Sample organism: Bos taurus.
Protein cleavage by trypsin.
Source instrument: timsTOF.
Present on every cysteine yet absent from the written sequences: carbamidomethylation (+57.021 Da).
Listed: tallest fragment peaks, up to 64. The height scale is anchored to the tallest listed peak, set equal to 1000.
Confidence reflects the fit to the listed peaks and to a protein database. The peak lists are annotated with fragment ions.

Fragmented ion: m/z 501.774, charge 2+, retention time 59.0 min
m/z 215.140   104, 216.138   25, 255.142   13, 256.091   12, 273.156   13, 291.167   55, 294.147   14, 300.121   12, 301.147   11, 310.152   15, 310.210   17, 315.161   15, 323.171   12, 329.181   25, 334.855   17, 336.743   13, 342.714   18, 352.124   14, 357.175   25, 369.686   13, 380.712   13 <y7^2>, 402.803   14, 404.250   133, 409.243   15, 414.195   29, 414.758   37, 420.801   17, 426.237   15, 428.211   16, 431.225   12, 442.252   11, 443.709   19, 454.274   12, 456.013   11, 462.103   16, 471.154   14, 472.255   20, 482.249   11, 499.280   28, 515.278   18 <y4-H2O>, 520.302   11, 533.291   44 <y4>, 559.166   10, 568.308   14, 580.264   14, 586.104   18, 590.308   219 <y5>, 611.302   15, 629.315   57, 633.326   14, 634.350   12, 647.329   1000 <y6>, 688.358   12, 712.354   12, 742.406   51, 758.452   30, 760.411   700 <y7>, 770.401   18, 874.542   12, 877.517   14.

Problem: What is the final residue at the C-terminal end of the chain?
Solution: The residue is arginine (R).

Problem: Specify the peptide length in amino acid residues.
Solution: Residue count: 9.

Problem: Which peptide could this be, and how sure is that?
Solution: KNLGGNPFR
Probability: 85%
Runners-up: none of these (15%)

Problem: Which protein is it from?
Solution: NEDD4 binding protein 2 (N4BP2, E1BIJ5), residues 6 to 14.

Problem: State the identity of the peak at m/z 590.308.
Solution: What appears at m/z 590.308 is y5, namely the last 5 residues (GNPFR), charge 1+.

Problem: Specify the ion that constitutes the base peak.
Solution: That peak, m/z 647.329, is y6: the last 6 residues (GGNPFR), charge 1+.

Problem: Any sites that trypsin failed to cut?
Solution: Missed after K1; count 1.